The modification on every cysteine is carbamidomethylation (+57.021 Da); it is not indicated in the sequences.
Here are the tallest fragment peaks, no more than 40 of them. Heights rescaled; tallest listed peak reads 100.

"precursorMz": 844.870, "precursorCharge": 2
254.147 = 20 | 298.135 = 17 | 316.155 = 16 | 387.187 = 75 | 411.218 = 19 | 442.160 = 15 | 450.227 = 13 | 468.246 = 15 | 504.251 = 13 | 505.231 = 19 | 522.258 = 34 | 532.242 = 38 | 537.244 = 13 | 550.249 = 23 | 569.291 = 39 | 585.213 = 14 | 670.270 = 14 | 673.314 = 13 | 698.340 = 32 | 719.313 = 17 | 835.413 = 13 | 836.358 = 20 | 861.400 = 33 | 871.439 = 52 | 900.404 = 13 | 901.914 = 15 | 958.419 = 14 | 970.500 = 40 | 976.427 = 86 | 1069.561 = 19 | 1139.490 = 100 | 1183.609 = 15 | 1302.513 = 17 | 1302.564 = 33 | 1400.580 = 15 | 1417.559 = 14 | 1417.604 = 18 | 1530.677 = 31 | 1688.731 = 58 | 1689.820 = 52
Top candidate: ASLDYYDYETGTYK - firm
Chemical formula: C77H105N15O28
Calculated monoisotopic mass: 1687.7253 Da
Share of listed intensity explained: 65%
Backbone bonds with an ion: 10 of 13
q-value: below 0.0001
Protein: DNA-binding beta-propeller fold protein YncE (SAMN05444388_10112, A0A1M5FMB6)
Organism: Flavobacterium johnsoniae
Precursor neutral mass: 1687.725 Da
Peak labels:
254.147 = 20 b3-H2O | 298.135 = 17 none | 316.155 = 16 none | 387.187 = 75 b4 | 411.218 = 19 y3 | 442.160 = 15 int DYY | 450.227 = 13 y4-H2O | 468.246 = 15 y4 | 504.251 = 13 none | 505.231 = 19 none | 522.258 = 34 a5 | 532.242 = 38 b5-H2O | 537.244 = 13 none | 550.249 = 23 b5 | 569.291 = 39 y5 | 585.213 = 14 none | 670.270 = 14 none | 673.314 = 13 none | 698.340 = 32 y6 | 719.313 = 17 none | 835.413 = 13 none | 836.358 = 20 precursor-NH3^2 | 861.400 = 33 y7 | 871.439 = 52 none | 900.404 = 13 none | 901.914 = 15 none | 958.419 = 14 y8-H2O | 970.500 = 40 none | 976.427 = 86 y8 | 1069.561 = 19 none | 1139.490 = 100 y9 | 1183.609 = 15 none | 1302.513 = 17 none | 1302.564 = 33 y10 | 1400.580 = 15 y11-NH3 | 1417.559 = 14 y11 | 1417.604 = 18 none | 1530.677 = 31 y12 | 1688.731 = 58 precursor | 1689.820 = 52 none

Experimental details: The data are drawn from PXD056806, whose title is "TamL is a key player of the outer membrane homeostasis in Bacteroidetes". The sample derives from Flavobacterium johnsoniae. Conditions of this sample: medium: CYE medium. Protein cleavage by trypsin. Source instrument: timsTOF Pro.